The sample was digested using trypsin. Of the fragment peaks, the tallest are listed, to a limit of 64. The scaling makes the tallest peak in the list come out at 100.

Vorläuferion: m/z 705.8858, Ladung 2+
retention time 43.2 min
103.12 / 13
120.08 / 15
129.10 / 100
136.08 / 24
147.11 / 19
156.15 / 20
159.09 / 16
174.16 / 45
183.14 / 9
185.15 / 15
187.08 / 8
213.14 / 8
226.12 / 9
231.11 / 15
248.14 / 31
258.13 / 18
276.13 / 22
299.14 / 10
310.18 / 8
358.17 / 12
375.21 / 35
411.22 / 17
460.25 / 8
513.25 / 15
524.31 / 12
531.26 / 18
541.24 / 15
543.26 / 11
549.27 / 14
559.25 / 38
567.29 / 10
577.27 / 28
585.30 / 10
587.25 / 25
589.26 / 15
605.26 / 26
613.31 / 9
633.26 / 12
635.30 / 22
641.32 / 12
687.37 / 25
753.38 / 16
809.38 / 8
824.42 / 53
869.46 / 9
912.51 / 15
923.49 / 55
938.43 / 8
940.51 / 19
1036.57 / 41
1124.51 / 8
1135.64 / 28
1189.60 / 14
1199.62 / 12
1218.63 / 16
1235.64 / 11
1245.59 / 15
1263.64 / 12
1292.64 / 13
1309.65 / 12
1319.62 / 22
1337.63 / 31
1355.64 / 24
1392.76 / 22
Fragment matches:
310.18  y2 +YK
411.22  y3 +T
524.31  y4 +I
753.38  y6 +ND
824.42  y7 +A
923.49  y8 +V
1036.57  y9 +I
1135.64  y10 +V
276.13  b2 +QF
375.21  b3 +V
129.10  y1-H2O
258.13  b2-H2O
248.14  a2
120.08  F immonium
136.08  Y immonium
Shortlist:
1. QFVIVANDITYK - almost certain, 99%
Molecular formula: C66H103N15O19 | Theoretical neutral mass: 1409.7555 Da | Bonds covered: 8 of 11 | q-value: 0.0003 | Observed mass: 1409.757 Da | Order not fixed by the main ion series: Q1-F2, N7-D8, Y11-K12